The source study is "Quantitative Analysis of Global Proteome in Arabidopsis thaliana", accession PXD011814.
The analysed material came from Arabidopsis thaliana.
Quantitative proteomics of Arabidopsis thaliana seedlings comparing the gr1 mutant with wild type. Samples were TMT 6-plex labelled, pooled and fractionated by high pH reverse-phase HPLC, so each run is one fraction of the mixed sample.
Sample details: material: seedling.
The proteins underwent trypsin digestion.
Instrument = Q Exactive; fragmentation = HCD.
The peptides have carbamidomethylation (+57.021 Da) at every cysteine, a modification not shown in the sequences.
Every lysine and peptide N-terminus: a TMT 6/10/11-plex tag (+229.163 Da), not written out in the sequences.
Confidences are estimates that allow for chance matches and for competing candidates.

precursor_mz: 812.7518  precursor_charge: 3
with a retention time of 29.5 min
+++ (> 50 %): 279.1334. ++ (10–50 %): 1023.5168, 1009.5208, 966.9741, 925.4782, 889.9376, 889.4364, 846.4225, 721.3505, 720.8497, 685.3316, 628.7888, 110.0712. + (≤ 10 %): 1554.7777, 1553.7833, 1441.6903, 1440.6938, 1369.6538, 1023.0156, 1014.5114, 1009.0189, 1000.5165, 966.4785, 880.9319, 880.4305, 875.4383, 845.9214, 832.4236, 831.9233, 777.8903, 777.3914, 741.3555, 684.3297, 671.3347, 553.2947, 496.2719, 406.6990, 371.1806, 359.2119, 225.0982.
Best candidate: EHGMGAICNGIALHSPGLIPY - 0.99
Calculated monoisotopic mass: 2435.2293 Da | Mass error: +1.8 ppm | Explained intensity: 90% | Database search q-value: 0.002 | Measured neutral mass: 2435.234 Da | Residues whose order the peaks leave open: C8-G10, P16-G17, P20-Y21
Peak identities: [(110.0712, "immonium H"), (225.0982, "int HS"), (279.1334, "y2"), (359.2119, "b1"), (371.1806, "b5^2+"), (406.6990, "b6^2+"), (496.2719, "b2"), (553.2947, "b3"), (628.7888, "b10^2+"), (684.3297, "b4"), (685.3316, "b11^2+"), (720.8497, "b12^2+"), (721.3505, "b12^2+ M+1"), (741.3555, "b5"), (777.3914, "b13^2+"), (777.8903, "b13^2+ M+1"), (845.9214, "b14^2+"), (846.4225, "b14^2+ M+1"), (880.4305, "b15-H2O^2+"), (880.9319, "b15-NH3^2+"), (889.4364, "b15^2+"), (889.9376, "b15^2+ M+1"), (925.4782, "b7"), (966.4785, "b17^2+"), (966.9741, "b17^2+ M+1"), (1014.5114, "b18-NH3^2+"), (1023.0156, "b18^2+"), (1023.5168, "b18^2+ M+1"), (1369.6538, "b11"), (1440.6938, "b12"), (1441.6903, "b12 M+1"), (1553.7833, "b13"), (1554.7777, "b13 M+1")]